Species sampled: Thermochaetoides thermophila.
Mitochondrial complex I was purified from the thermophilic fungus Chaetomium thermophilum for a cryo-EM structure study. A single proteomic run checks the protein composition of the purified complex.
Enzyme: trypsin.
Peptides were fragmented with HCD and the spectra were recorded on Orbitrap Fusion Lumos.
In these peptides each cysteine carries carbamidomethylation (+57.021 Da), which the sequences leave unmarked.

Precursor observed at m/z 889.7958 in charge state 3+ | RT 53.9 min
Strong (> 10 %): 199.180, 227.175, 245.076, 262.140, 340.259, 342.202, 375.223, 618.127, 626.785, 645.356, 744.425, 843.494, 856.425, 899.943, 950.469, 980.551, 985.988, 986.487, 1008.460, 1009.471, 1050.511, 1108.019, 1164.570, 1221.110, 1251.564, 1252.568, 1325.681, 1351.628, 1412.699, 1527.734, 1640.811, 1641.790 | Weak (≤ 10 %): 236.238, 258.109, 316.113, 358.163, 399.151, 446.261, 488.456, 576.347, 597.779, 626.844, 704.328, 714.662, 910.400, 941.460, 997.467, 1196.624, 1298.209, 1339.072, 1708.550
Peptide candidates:
* ILLLDEATSALDSESEHVVQAALDK: 0.99
Modifications: none
Chemical formula: C115H191N29O43
Theoretical neutral mass: 2666.3651 Da
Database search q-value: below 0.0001
Source protein: Mating factor A secretion protein STE6-like protein (CTHT_0025690, G0S617)
Protein positions: 1268-1292
Measured neutral mass: 2666.366 Da
Residues whose order the peaks leave open: S13-E14, S15-E16, Q20-A21, D24-K25
Fragment assignments:
262.140  y2
375.223  y3
446.261  y4
645.356  y6
744.425  y7
843.494  y8
980.551  y9
1196.624  y11
1412.699  y13
1527.734  y14
1640.811  y15
856.425  y16 2+
899.943  y17 2+
950.469  y18 2+
985.988  y19 2+
1050.511  y20 2+
1108.019  y21 2+
1164.570  y22 2+
1221.110  y23 2+
227.175  b2
340.259  b3
941.460  y18-H2O 2+
199.180  a2
245.076  int. DE
316.113  int. DEA
342.202  int. LLD
358.163  int. LDE
986.487  y19 2+ isotope